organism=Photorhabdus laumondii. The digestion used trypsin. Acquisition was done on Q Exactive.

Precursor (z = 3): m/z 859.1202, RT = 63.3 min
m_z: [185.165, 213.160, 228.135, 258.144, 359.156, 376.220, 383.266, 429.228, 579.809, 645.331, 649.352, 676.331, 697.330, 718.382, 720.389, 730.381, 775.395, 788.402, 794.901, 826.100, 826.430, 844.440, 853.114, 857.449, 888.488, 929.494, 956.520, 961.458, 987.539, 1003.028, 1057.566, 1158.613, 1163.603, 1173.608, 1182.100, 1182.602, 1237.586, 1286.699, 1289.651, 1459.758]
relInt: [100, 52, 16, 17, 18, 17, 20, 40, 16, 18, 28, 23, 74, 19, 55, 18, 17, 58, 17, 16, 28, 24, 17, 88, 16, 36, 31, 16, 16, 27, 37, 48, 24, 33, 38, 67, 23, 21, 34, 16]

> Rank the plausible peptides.
VIN[Deamidated]DKFGIVEGLMTTVHATTATQK [98%]

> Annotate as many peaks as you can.
185.165 is a2, 213.160 is b2, 258.144 is y2-NH3, 359.156 is int(N[Deamidated]DK), 376.220 is y3, 429.228 is y8++, 579.809 is y11++, 645.331 is y12++, 649.352 is y6, 718.382 is b6, 720.389 is y7, 730.381 is y14++, 775.395 is b7, 788.402 is y22+++, 794.901 is y15++, 826.100 is y23+++, 826.430 is y23+++ isotope, 844.440 is y16++, 853.114 is p-H2O+++, 857.449 is y8, 888.488 is b8, 929.494 is y18++, 956.520 is y9, 1003.028 is y19++, 1057.566 is y10, 1158.613 is y11, 1173.608 is b11, 1182.100 is y22++, 1182.602 is y22++ isotope, 1286.699 is b12, 1289.651 is y12, 1459.758 is y14